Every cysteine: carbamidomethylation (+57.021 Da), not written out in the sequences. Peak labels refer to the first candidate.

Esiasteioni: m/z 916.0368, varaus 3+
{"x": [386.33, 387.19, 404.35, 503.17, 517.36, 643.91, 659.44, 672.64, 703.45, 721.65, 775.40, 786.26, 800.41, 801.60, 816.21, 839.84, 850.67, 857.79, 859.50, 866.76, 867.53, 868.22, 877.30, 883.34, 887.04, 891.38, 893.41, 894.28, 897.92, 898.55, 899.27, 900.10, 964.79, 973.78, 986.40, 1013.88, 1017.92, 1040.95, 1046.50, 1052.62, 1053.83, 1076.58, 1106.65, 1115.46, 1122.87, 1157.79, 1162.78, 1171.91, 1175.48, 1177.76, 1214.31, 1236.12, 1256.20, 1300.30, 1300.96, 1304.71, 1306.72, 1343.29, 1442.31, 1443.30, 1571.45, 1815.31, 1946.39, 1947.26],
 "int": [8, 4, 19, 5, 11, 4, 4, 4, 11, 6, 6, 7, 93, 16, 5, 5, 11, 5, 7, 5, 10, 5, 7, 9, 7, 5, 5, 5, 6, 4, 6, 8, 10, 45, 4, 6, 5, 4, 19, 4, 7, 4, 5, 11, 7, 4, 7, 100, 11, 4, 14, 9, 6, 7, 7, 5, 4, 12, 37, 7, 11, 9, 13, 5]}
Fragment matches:
404.35: y3
703.45: y5
800.41: y6
1046.50: y8
1175.48: y9
1304.71: y10
986.40: y15^2
775.40: b7
1214.31: b10
1343.29: b11
1442.31: b12
721.65: b12^2
1571.45: b13
786.26: b13^2
850.67: b14^2
1815.31: b15
1946.39: b16
973.78: b16^2
1171.91: b19^2
1236.12: b20^2
859.50: b15-H3PO4^2
899.27: b15-H2O^2
964.79: b16-H2O^2
1122.87: b19-H3PO4^2
517.36: y4 or b5
1115.46: y17^2 or b18^2
883.34: precursor-H3PO4^3
801.60: y6 13C
1443.30: b12 13C
1947.26: b16 13C
Hits: {"NSSVEEET(ph)EEEVEEDMPWIQEK": "65%", "NSS(ph)VEEETEEEVEEDMPWIQEK": "20%", "NS(ph)SVEEETEEEVEEDMPWIQEK": "15%"}
The doubt is over which residue is modified.
Observed mass: 2745.089 Da

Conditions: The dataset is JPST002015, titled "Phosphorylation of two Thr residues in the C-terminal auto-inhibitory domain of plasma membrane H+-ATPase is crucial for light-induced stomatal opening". Species sampled: Arabidopsis thaliana. The protein sample was treated with trypsin for digestion. Acquired on LTQ Orbitrap. Fragments were measured at unit resolution, so match them within 0.5 m/z.